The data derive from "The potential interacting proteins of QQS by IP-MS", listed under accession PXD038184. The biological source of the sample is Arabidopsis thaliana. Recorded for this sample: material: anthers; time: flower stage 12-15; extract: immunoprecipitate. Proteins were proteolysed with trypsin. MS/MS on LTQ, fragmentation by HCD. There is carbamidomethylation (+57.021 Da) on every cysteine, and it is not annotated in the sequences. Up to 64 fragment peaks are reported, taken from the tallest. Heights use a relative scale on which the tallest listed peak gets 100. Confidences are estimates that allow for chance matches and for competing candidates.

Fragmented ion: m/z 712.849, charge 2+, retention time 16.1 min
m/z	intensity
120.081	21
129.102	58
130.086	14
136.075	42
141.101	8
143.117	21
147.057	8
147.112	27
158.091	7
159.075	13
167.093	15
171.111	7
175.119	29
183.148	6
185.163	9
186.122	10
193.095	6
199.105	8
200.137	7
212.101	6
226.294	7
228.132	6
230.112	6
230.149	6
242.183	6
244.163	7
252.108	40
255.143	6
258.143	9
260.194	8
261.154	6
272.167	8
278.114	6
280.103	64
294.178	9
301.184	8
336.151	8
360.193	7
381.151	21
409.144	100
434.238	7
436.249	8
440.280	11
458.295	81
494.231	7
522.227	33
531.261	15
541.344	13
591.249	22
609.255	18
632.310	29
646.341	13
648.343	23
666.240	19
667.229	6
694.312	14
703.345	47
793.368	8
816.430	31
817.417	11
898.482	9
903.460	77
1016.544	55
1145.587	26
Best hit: (fo)-GGHELSLATGNAGGR 85% / other 15%
Mods: formylation on the N-terminus
Explained intensity: 52%
Cleavages seen: 9 of 14
Taxon: Arabidopsis thaliana
Residues whose order the peaks leave open: G1-H3, G10-N11, A12-G14
Annotation: 175.119 y1, 360.193 y4, 531.261 y6, 632.310 y7, 703.345 y8, 816.430 y9, 903.460 y10, 1016.544 y11, 1145.587 y12, 280.103 b3, 409.144 b4, 522.227 b5, 609.255 b6, 158.091 y1-NH3, 591.249 b6-H2O, 252.108 a3, 381.151 a4, 494.231 a5, 159.075 int(TG), 212.101 int(ATG-H2O), 230.112 int(ATG)